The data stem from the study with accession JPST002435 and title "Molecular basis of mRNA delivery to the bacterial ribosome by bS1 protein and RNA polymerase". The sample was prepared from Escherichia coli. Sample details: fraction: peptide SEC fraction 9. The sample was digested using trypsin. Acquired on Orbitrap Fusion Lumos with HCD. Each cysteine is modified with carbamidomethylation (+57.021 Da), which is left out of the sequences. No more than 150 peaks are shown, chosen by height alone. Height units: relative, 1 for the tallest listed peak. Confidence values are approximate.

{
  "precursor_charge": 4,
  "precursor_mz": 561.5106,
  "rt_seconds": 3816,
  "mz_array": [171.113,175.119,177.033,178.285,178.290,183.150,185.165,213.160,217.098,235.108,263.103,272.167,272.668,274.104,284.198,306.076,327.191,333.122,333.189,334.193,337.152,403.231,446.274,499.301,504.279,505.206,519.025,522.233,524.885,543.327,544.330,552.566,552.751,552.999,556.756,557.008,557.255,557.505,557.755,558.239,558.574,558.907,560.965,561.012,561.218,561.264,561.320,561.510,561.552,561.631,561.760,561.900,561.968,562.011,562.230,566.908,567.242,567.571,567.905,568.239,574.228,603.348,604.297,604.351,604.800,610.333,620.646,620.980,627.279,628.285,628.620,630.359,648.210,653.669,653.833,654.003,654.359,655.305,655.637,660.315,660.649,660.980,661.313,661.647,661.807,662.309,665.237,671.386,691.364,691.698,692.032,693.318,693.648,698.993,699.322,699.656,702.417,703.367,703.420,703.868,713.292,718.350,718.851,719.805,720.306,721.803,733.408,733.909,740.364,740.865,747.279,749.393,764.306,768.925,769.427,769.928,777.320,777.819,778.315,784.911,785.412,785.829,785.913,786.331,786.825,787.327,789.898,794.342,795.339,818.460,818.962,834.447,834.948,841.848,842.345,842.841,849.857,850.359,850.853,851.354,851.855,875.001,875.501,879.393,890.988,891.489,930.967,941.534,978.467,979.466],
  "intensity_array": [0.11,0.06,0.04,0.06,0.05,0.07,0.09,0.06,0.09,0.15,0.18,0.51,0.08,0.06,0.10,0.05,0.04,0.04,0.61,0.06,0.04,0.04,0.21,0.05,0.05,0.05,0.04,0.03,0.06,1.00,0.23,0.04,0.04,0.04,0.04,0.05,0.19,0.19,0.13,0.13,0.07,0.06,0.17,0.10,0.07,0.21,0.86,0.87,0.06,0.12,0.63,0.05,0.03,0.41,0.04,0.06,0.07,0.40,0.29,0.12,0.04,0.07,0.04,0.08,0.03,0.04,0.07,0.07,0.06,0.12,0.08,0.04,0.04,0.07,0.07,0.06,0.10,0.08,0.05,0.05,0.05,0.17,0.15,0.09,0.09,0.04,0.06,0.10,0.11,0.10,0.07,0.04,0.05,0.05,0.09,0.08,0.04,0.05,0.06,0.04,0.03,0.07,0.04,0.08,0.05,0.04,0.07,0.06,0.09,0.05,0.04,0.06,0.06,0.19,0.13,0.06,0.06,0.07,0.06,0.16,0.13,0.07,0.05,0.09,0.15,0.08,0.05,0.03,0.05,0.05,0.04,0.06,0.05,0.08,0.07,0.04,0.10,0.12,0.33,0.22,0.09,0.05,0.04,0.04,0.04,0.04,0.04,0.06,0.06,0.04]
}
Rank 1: FDGNACVLLNNNSEQPIGTR with an aluminium ion in place of three protons (+23.958 Da); the site is not settled
ID confidence: 90%
Protein match: Large ribosomal subunit protein uL14 (rplN, P0ADY5); Location: 79-98; Observed mass: 2242.013 Da
Matched peaks: y1 +R 175.119 | y3 +GT 333.189 | y4 +I 446.274 | y5 +P 543.327 | y5^2 272.167 | y6 +Q 671.386 | y11^2 627.279 | y13^2 +LL 740.364 | y14^2 +V 789.898 | b2 +FD 263.103 | b5 +GNA 505.206 | b6 +C 665.237 | b7 +V 764.306 | y6-NH3 654.359 | y6-H2O^2 327.191 | b6-NH3 648.210 | b7-NH3 747.279 | a2 235.108 | precursor-H2O^4 557.008 | precursor-NH3^4 557.255 | precursor^4 561.510 | y5^2+i 272.668 | y3+i 334.193 | y5+i 544.330 | precursor-NH3^4+i 557.505 | precursor-NH3^4+2i 557.755 | precursor^4+i 561.760 | precursor^4+2i 562.011 | y13^2+i 740.865